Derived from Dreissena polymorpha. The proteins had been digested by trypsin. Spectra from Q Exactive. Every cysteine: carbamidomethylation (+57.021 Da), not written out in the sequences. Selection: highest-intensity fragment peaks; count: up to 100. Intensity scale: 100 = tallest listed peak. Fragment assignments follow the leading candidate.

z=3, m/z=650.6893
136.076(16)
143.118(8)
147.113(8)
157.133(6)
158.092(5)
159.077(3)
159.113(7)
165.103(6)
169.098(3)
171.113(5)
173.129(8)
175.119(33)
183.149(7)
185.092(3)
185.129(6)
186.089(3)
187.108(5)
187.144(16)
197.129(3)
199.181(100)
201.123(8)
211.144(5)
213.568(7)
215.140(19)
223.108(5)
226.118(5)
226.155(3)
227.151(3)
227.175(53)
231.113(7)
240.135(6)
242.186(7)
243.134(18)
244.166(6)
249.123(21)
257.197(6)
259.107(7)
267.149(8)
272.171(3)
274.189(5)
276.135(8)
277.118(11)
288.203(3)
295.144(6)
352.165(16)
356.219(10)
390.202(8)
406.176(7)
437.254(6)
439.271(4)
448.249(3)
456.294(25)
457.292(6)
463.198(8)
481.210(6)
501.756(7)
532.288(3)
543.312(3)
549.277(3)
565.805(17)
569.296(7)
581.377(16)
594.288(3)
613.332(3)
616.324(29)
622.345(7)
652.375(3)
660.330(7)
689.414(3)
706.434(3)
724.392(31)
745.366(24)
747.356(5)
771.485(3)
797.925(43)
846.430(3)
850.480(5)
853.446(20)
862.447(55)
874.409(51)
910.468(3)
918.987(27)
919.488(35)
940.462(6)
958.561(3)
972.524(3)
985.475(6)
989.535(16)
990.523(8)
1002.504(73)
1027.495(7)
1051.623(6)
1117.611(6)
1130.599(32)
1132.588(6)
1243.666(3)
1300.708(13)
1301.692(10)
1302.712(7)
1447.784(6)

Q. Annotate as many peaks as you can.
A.
175.119 y1+
288.203 y2+
456.294 y4+
616.324 y5+
745.366 y6+
874.409 y7+
1002.504 y8+
501.756 y8++
1130.599 y9+
565.805 y9++
622.345 y10++
1300.708 y11+
1447.784 y12+
724.392 y12++
797.925 y13++
532.288 y13+++
862.447 y14++
918.987 y15++
227.175 b2+
356.219 b3+
158.092 y1-NH3+
439.271 y4-NH3+
985.475 y8-NH3+
853.446 y14-H2O++
910.468 y15-NH3++
199.181 a2+
143.118 internal GL-CO
157.133 internal AI-CO
169.098 internal PA
171.113 internal GL
185.129 internal AI
215.140 internal LE-CO
242.186 internal LK
243.134 internal LE
249.123 internal EF-CO
257.197 internal KK
259.107 internal EF-H2O
267.149 internal FF-CO
277.118 internal EF
295.144 internal FF
352.165 internal FFG
390.202 internal LEF
481.210 internal EFFG
919.488 y15++ isotope

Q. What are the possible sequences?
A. {"ILEFFGLKKEECPAIR": "99%"}